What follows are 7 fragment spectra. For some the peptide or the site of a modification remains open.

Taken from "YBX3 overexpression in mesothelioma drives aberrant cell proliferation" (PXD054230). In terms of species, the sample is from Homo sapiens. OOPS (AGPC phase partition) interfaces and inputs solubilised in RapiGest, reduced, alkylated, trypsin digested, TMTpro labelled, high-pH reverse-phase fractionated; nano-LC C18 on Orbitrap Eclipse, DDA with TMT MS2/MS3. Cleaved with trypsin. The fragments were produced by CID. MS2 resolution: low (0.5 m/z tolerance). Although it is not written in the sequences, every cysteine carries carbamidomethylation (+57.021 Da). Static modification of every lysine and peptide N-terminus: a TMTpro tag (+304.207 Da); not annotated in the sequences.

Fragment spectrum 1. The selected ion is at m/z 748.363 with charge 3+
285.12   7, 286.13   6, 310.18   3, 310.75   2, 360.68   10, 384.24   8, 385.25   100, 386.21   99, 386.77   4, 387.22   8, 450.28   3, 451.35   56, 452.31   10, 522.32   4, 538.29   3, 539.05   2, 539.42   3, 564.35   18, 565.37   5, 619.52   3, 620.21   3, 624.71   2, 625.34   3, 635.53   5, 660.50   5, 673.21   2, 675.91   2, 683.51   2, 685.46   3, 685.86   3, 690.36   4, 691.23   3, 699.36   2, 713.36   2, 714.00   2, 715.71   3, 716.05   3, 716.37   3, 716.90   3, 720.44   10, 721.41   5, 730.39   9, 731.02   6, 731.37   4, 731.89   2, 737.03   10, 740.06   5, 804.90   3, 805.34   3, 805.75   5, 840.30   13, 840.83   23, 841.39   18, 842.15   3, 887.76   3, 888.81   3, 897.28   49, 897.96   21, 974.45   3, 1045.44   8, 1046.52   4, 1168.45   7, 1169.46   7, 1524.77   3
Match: unassigned
Observed mass: 2242.067 Da

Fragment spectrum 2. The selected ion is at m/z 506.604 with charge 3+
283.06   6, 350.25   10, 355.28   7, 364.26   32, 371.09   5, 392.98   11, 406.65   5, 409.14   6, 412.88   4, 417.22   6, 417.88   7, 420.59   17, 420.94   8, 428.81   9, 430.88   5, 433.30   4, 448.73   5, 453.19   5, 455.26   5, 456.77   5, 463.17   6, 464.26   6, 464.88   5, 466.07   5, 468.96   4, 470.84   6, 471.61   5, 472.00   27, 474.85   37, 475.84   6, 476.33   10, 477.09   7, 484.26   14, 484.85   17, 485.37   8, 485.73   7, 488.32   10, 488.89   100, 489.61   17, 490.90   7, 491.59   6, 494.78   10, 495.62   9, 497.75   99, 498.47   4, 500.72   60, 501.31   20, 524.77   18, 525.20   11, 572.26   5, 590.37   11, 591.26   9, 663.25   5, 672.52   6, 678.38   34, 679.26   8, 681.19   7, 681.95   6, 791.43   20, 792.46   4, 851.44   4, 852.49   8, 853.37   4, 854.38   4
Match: unassigned
Observed mass: 1516.790 Da

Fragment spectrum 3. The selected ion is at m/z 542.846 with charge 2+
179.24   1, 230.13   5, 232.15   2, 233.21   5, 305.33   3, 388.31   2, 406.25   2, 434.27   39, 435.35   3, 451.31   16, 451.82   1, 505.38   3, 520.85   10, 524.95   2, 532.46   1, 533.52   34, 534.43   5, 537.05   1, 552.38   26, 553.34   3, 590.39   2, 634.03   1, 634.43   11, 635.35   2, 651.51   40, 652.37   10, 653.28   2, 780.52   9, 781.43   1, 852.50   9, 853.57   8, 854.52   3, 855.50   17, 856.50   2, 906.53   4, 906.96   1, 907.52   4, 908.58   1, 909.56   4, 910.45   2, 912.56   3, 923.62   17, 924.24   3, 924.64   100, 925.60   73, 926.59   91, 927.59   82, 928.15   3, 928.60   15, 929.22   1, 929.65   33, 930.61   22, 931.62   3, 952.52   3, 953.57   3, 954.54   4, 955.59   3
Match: none found
Observed mass: 1083.677 Da

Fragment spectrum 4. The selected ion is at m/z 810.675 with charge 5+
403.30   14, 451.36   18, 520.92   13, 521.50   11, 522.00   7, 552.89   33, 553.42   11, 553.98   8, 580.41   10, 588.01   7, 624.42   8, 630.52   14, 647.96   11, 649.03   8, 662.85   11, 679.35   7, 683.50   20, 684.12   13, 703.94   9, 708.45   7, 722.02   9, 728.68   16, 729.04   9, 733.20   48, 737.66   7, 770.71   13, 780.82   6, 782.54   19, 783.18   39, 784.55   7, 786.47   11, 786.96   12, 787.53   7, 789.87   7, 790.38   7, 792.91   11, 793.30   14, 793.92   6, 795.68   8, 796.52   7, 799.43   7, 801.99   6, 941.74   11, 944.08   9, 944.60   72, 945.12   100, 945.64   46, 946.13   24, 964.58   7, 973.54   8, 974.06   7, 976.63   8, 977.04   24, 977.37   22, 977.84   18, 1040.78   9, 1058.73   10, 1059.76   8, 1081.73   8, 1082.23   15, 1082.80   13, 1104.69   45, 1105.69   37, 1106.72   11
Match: EPVRAPAVAVAPTPVQPPIIVAPVATVPAMPQEK (good, 90%)
Protein match: Ribosome-binding protein 1 (RRBP1, Q9P2E9)
Location: 98-131
Observed mass: 4048.339 Da
Assigned peaks:
| m/z | ion |
|---|---|
| 403.30 | y4^2 |
| 451.36 | y1 |
| 552.89 | y7^2 |
| 580.41 | y2 |
| 630.52 | b3 |
| 647.96 | b10^2 |
| 683.50 | b11^2 |
| 708.45 | y3 |
| 782.54 | b13^2 |
| 786.47 | b4 or y12^2 |
| 944.60 | b16^2 |
| 1081.73 | y18^2 |
| 1104.69 | y7 |
| 1105.69 | y7+i |

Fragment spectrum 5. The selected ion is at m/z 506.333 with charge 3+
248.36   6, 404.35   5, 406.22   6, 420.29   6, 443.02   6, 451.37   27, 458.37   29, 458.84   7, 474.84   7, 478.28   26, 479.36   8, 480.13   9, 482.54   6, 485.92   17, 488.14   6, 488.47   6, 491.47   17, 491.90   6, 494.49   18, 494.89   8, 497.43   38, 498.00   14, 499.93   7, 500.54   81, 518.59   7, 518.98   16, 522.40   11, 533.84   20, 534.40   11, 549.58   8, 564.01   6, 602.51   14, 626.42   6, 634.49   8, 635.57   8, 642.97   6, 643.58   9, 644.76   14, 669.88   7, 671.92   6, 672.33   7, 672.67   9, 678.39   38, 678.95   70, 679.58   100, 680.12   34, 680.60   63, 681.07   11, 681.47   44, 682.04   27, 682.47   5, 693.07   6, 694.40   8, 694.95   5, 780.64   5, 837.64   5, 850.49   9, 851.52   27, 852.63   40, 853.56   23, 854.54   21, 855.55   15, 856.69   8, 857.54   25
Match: unknown
Observed mass: 1515.977 Da

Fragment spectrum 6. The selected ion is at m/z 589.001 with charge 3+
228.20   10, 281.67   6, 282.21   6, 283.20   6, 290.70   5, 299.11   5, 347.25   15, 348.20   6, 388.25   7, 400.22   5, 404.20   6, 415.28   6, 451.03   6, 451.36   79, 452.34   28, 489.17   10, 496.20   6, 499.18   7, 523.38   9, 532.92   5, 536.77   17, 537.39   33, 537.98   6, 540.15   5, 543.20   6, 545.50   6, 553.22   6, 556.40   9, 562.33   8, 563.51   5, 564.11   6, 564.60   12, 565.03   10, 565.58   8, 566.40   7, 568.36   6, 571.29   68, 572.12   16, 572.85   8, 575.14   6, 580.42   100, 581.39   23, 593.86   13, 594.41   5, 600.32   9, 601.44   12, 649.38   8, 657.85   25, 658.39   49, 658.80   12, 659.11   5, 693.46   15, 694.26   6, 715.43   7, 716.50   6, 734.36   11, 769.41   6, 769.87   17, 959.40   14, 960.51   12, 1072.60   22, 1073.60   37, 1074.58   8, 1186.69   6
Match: not identified
Observed mass: 1763.981 Da

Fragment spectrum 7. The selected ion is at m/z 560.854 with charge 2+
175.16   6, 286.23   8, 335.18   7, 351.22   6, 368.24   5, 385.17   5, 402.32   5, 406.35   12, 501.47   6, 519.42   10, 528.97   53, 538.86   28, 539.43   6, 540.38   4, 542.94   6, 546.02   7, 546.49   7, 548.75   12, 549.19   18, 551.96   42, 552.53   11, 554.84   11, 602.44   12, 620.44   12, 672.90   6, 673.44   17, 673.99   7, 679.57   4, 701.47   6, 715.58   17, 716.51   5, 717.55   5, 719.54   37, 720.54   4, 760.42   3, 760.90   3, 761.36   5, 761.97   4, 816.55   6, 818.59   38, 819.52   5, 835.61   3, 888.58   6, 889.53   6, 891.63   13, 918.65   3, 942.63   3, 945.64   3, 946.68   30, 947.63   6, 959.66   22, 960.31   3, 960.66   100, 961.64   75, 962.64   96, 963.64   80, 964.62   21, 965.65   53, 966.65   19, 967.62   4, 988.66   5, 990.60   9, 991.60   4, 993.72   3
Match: TITVVQR (good, 90%)
Protein match: Pre-mRNA-splicing factor RBM22 (RBM22, Q9NW64)
Location: 260-266
Observed mass: 1119.693 Da
Assigned peaks:
| m/z | ion |
|---|---|
| 175.16 | y1 |
| 286.23 | y2-17 |
| 402.32 | y3 |
| 406.35 | b1 |
| 519.42 | b2 |
| 551.96 | parent-18^2 |
| 602.44 | y5 or b3-18 |
| 620.44 | b3 |
| 701.47 | b4-18 |
| 715.58 | y6 |
| 716.51 | y6+i |
| 719.54 | b4 |
| 720.54 | b4+i |
| 818.59 | b5 |
| 819.52 | b5+i |
| 918.65 | a6 |
| 946.68 | b6 |
| 947.63 | b6+i |